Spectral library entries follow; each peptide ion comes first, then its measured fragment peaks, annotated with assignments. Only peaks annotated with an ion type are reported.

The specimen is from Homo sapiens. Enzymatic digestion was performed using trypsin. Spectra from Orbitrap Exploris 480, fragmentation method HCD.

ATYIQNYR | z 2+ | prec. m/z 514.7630
(136.0759,760) "immonium Y"
(145.0974,233) "a2"
(155.0814,46) "b2-H2O"
(173.0923,180) "b2"
(175.1193,127) "y1"
(237.1239,110) "internal-TY-CO"
(249.1598,245) "internal-YI-CO"
(265.1186,56) "internal-TY"
(277.1543,53) "internal-YI"
(318.1452,273) "b3-H2O"
(336.1565,52) "b3"
(338.1839,59) "y2"
(347.1876,37) "y5++"
(428.7185,41) "y6++"
(452.2267,190) "y3"
(505.7513,62) "parent-H2O++"
(506.2452,42) "parent-NH3++"
(562.2751,50) "y4-H2O"
(563.2603,88) "y4-NH3"
(580.2842,1000) "y4"
(693.3685,767) "y5"
(856.4314,703) "y6"
(957.4706,41) "y7"
Conf.: confident

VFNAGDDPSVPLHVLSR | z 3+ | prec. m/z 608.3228
(120.0805,435) "immonium F"
(158.0915,88) "y1-NH3"
(167.0805,33) "internal-PS-H2O"
(185.0919,48) "internal-PS"
(186.0867,88) "internal-NA"
(219.1487,455) "a2"
(247.1434,186) "b2"
(262.1179,104) "internal-FN"
(262.1503,36) "y2"
(266.1492,50) "internal-PSV-H2O"
(284.1600,35) "internal-PSV"
(359.1199,32) "internal-AGDD"
(361.1900,97) "b3"
(375.2344,76) "y3"
(411.2522,169) "y7++"
(432.2266,32) "b4"
(460.7858,38) "y8++"
(474.3029,78) "y4"
(552.8283,366) "y10++"
(610.3393,93) "y11++"
(611.3629,89) "y5"
(667.8553,36) "y12++"
(696.3714,164) "y13++"
(731.8833,134) "y14++"
(780.3904,43) "y15-NH3++"
(780.8989,46) "y15-NH3++ isotope"
(788.9036,140) "y15++"
(821.4962,1000) "y7"
(920.5656,43) "y8"
(1007.5941,59) "y9"
(1104.6534,226) "y10"
Conf.: confident

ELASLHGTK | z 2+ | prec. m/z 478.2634
(110.0713,119) "immonium H"
(129.1023,1000) "y1-H2O"
(130.0868,102) "y1-NH3"
(147.1128,152) "y1"
(215.1392,227) "a2"
(225.1238,45) "b2-H2O"
(243.1343,63) "b2"
(305.1820,87) "y3"
(321.6837,39) "y6++"
(357.2024,94) "y7++"
(442.2413,116) "y4"
(469.2612,268) "parent-H2O++"
(555.3267,87) "y5"
(642.3569,172) "y6"
(695.3900,40) "y7-H2O"
(713.3945,358) "y7"
Conf.: confident

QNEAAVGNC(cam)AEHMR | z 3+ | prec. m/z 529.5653
(110.0713,265) "immonium H"
(175.1189,1000) "y1"
(226.0818,310) "b2-NH3"
(355.1236,257) "b3-NH3"
(402.1684,206) "y6++"
(443.2171,290) "y3"
(487.7008,705) "y8++"
(523.5577,361) "parent-H2O+++"
(537.2369,561) "y9++"
(572.2613,283) "y4"
(572.7528,367) "y10++"
(643.3007,322) "y5"
(974.3879,467) "y8"
Conf.: confident